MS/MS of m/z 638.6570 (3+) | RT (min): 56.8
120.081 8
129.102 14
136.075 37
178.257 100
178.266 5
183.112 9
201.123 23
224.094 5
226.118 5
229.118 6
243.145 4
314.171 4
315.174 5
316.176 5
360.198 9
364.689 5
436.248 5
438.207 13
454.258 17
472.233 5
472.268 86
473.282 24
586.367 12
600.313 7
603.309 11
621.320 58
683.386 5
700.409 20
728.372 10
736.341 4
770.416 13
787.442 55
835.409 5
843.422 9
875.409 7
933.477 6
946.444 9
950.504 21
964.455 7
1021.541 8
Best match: EVNKFQM[Oxidation]AYSNLLRAN (99%)
Modified residues: oxidation on M7 | Chemical formula: C83H132N24O26S | Theoretical neutral mass: 1912.9465 Da | Mass error: +1.4 ppm | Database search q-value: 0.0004 | Protein: Signal recognition particle 14 kDa protein (SRP14, P37108) | Protein positions: 75-90 | Order taken from the database: E1-V2, N3-M7, R14-N16
Ion assignments: 787.44 [y7] | 136.08 [immonium Y] | 473.28 [y4] | 201.12 [a2] | 950.50 [y8] | 700.41 [y6] | 438.21 [b7-H2O²⁺] | 770.42 [y7-NH3] | 586.37 [y5] | 728.37 [b6-H2O] | 946.44 [b8-H2O] | 360.20 [y3] | 843.42 [y14²⁺] | 120.08 [immonium F] | 1021.54 [y9] | 875.41 [b7-H2O] | 964.46 [b8] | 600.31 [b5-H2O] | 933.48 [y8-NH3] | 229.12 [b2] | 364.69 [b6-H2O²⁺] | 683.39 [y6-NH3] | 243.15 [int(NK)]

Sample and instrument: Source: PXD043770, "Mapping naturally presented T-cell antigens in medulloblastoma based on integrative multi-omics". This one is from Homo sapiens. Sample conditions: material: brain tumor tissue; clinical group: medulloblastoma; extract: HLA class II immunoprecipitation (Tü39 and L243). Digestion protocol: none (no protease). The instrument was Orbitrap Fusion Lumos, and the fragmentation method was HCD.